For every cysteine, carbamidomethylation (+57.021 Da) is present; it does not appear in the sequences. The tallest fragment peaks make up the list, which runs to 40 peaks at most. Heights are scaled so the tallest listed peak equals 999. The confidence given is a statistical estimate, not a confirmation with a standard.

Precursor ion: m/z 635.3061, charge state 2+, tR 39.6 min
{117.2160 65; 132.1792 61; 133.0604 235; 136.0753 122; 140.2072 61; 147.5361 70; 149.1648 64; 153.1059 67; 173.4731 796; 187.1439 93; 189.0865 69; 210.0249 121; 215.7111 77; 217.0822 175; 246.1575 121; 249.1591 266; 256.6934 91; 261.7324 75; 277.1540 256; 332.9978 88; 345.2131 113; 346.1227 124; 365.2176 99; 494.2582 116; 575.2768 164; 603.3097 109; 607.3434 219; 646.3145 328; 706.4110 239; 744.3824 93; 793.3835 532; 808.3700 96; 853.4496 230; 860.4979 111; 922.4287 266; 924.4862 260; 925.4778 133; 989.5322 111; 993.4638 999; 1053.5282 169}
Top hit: TDEAM[Oxidation]VLEFAK
Posterior probability: 99%
PTMs: oxidation on M5; Molecular formula: C55H88N12O20S; Error: +1.4 ppm; Intensity explained: 24%; Backbone bonds with an ion: 7 of 10; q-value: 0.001; Protein: Eukaryotic translation initiation factor 3 subunit E (int6, B6K2A8); Taxon: Schizosaccharomyces japonicus; Stretches of unproven order: T1-D2, F9-K11
What each peak is: [(365.2176, "y(3)"), (494.2582, "y(4)"), (607.3434, "y(5)"), (706.4110, "y(6)"), (853.4496, "y(7)"), (924.4862, "y(8)"), (1053.5282, "y(9)"), (217.0822, "b(2)"), (346.1227, "b(3)"), (989.5322, "y(9)-CH4SO"), (189.0865, "a(2)")]

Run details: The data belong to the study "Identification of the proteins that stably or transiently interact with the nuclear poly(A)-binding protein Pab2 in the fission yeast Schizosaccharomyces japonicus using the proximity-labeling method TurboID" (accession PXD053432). The sample analysed here came from Schizosaccharomyces japonicus. Proteins were digested with trypsin. Setup: Orbitrap Fusion, HCD.